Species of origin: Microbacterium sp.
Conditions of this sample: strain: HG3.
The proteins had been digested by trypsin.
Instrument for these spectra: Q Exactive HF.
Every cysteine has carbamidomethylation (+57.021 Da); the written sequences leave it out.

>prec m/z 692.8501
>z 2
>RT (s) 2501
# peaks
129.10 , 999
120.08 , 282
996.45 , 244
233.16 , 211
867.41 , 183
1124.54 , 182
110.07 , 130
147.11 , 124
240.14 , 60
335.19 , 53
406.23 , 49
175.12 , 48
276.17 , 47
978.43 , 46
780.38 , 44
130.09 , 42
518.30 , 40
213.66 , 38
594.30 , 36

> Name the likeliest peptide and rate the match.
LFKESWGMASTK (95%)

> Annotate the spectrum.
147.11  y_1
335.19  y_3
406.23  y_4
780.38  y_7
867.41  y_8
996.45  y_9
1124.54  y_10
518.30  b_4
129.10  y_1-H2O
130.09  y_1-NH3
978.43  y_9-H2O
233.16  a_2
276.17  int. FK
120.08  immonium F

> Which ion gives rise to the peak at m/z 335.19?
m/z 335.19 = y_3; the last 3 residues (STK), charge 1+.